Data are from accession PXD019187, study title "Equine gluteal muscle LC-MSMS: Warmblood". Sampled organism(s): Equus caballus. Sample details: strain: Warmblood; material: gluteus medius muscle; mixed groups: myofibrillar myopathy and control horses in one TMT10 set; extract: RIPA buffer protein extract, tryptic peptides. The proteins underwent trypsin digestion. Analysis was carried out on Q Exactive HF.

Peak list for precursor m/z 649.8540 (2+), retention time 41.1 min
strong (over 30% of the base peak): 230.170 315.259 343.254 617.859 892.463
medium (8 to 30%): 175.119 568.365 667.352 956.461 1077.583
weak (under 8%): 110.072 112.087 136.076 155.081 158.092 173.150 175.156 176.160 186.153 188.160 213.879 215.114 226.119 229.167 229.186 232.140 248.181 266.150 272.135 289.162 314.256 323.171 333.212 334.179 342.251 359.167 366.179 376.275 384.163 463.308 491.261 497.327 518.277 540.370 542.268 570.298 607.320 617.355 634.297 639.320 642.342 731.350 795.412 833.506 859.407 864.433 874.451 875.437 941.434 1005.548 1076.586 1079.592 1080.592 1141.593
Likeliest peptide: [+229.1629]-IPGAPPASM[+15.9949]GR
Posterior probability: 99%
Mods: a TMT 6/10/11-plex tag on the N-terminus and oxidation on M9
Error: -6.2 ppm
Explained intensity: 80%
Order not shown by the fragments: P6-A7, S8-M9
Fragment assignments:
  112.087 imm R-NH3
  158.092 y(1)-NH3
  175.119 y(1)
  215.114 y(2)-NH3
  226.119 internal PGA
  230.170 tag ion
  232.140 y(2)
  266.150 internal APP
  315.259 a(1)
  323.171 internal PGAP
  334.179 y(7)-CH4SO 2+
  343.254 b(1)
  366.179 y(7) 2+
  491.261 internal PGAPPA
  497.327 b(3)
  540.370 a(4)
  568.365 b(4)
  570.298 y(6)-CH4SO
  617.859 p-CH4SO 2+
  634.297 y(6)
  667.352 y(7)-CH4SO
  731.350 y(7)
  795.412 y(9)-CH4SO
  833.506 b(7)
  859.407 y(9)
  892.463 y(10)-CH4SO
  956.461 y(10)